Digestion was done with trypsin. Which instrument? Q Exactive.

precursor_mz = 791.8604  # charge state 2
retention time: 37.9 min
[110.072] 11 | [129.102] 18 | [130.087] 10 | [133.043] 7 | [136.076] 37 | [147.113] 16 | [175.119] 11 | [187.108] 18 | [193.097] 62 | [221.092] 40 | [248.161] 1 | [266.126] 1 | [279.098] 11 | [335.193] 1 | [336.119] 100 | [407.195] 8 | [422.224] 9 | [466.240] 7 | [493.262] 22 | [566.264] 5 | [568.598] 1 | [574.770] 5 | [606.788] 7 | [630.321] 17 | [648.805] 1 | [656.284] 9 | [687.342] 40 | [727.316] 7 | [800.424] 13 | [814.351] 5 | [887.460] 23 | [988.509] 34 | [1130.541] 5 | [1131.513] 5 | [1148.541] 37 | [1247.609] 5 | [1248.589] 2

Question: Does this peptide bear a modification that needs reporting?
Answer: Yes. On the peptide: carbamidomethylation on C5.

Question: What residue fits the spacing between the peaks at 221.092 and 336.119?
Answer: Here the gap is 115.027, a match for aspartate (D) with its residue mass of 115.027.

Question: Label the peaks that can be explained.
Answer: 110.072 imm H; 129.102 y1-H2O; 130.087 y1-NH3; 133.043 imm C(cam); 136.076 imm Y; 147.113 y1; 193.097 a2; 221.092 b2; 248.161 y2; 266.126 int GHA; 279.098 int YD; 335.193 y3; 336.119 b3; 422.224 y4; 493.262 y5; 566.264 y11-NH3++; 574.770 y11++; 630.321 y6; 687.342 y7; 800.424 y8; 887.460 y9; 988.509 y10; 1131.513 y11-NH3; 1148.541 y11; 1247.609 y12

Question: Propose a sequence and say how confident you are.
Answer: GYDVC[+57.0215]TSLGHASSTK (confidence 0.99)

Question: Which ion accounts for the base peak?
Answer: The ion b3 gives the peak at m/z 336.119; it corresponds to the first 3 residues (GYD), charge 1+.